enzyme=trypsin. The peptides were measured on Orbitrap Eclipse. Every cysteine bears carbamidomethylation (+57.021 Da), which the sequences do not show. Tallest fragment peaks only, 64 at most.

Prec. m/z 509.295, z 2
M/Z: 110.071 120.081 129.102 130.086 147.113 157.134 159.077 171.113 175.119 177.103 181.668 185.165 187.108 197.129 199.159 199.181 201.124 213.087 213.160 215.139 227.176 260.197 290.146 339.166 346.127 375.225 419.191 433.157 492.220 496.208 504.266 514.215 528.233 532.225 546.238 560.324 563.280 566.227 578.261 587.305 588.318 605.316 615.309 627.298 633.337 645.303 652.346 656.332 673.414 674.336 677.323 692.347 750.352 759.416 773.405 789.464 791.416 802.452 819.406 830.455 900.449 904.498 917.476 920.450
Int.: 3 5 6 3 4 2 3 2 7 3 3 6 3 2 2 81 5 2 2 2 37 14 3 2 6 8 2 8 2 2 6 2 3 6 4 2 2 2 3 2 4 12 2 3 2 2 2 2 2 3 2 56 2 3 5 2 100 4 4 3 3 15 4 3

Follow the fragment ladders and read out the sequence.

Precursor (2+) at m/z 509.295: neutral mass 1016.575 Da.

Reading the y ions from the C-terminus, with water plus a proton (19.018) as the start:
y1 147.113: +128.095 = K
y2 260.197: +113.084 = L/I
y3 375.225: +115.028 = D
y4 504.266: +129.041 = E
y5 605.316: +101.050 = T
y6 692.347: +87.031 = S
y7 791.416: +99.069 = V
y8 904.498: +113.082 = L/I
MH+ - last y ion: 113.08 = L/I

Peptide matched to the spectrum: LLVSTEDLK, computed mass 1016.575 Da. Telling L from I takes more than these masses.

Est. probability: 99%
Marked peaks: 129.102 -> y1-H2O+ | 130.086 -> y1-NH3+ | 147.113 -> y1+ | 185.165 -> internal-LV-CO | 187.108 -> internal-VS | 199.181 -> a2+ | 213.160 -> internal-LV | 227.176 -> b2+ | 260.197 -> y2+ | 346.127 -> internal-TED | 375.225 -> y3+ | 433.157 -> internal-STED | 504.266 -> y4+ | 587.305 -> y5-H2O+ | 605.316 -> y5+ | 674.336 -> y6-H2O+ | 692.347 -> y6+ | 773.405 -> y7-H2O+ | 791.416 -> y7+ | 904.498 -> y8+